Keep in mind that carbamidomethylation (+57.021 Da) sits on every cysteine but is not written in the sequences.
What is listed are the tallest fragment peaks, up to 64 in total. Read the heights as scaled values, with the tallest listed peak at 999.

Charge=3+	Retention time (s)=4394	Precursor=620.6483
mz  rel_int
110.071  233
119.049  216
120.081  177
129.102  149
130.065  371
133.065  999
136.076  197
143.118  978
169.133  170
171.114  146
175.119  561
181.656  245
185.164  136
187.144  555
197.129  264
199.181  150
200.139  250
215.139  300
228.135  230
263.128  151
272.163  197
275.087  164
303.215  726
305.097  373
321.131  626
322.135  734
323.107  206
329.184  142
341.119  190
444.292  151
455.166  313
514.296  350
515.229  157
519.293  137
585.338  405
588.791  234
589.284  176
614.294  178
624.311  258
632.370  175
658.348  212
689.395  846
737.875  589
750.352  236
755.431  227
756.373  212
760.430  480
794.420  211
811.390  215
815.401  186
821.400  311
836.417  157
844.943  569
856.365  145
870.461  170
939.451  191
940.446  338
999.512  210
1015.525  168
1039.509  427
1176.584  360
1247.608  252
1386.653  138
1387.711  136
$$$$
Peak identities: 171.114 a2 | 175.119 y1 | 444.292 y4 | 515.229 b5 | 614.294 b6 | 632.370 y6 | 689.395 y7 | 756.373 b8 | 760.430 y8 | 1015.525 y11-H2O
Assignment: TPNMAVAAADGTAGSTGVLR
Probability: 90%
Modifications: none; Formula: C76H130N24O28S; Theoretical neutral mass: 1858.9207 Da; Cleavages seen: 8 of 19; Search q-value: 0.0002; Protein match: Sulfate/thiosulfate import ATP-binding protein CysA (cysA, P9WQM1); Position in protein: 256-275; Precursor neutral mass: 1858.923 Da; Order taken from the database: T1-A5, A9-T12, S15-T16, G17-L19

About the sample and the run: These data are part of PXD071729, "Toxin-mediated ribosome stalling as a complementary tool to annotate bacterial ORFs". The sample was sourced from Mycobacterium tuberculosis H37Rv. Digestion: trypsin. The measurements were made on Orbitrap Eclipse.